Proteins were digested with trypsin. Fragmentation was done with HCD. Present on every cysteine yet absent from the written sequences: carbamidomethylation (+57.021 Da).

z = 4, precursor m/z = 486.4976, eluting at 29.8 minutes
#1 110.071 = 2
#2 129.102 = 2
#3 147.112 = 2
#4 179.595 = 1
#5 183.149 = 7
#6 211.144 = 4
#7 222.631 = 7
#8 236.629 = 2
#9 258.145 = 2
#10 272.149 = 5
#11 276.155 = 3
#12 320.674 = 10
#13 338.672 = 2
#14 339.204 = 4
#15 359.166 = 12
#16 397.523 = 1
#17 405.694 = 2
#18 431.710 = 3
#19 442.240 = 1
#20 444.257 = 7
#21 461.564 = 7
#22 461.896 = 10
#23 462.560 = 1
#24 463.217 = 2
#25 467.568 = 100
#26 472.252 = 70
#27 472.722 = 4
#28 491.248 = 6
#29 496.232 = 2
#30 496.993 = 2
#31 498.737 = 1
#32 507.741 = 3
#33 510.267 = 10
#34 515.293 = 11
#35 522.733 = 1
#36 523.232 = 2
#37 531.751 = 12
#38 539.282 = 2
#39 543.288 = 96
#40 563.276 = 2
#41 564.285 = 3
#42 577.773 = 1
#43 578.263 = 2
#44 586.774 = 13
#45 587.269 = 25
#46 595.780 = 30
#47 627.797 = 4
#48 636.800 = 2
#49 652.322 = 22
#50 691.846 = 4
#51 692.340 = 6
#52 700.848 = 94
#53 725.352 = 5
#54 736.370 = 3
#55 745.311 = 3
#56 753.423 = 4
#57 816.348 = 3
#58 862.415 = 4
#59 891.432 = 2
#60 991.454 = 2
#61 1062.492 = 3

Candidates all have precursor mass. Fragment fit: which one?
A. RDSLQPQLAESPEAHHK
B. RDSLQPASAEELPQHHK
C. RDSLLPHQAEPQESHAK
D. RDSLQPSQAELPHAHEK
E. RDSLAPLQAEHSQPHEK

RDSLAPLQAEHSQPHEK, option E. Looking at matched b and y ions, we get 6 for A, 6 for B, 9 for C, 7 for D and 24 for E.

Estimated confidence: firm
Peak labels:
y1 147.112
y2 276.155
y4 510.267
y6 725.352
y7 862.415
y7^2 431.710
y8 991.454
y8^2 496.232
y9 1062.492
y9^2 531.751
y10^2 595.780
y10^3 397.523
y11^2 652.322
y12^2 700.848
y12^3 467.568
y13^2 736.370
y13^3 491.248
b3 359.166
b4 472.252
b4^2 236.629
b5 543.288
b5^2 272.149
b6^2 320.674
b7 753.423
y1-H2O 129.102
y2-H2O 258.145
y10-H2O^2 586.774
y10-NH3^2 587.269
y12-H2O^2 691.846
y12-NH3^2 692.340
a4 444.257
a5 515.293
internal-PL-CO 183.149
internal-PL 211.144
internal-PLQ 339.204
internal-PLQAE 539.282
immonium H 110.071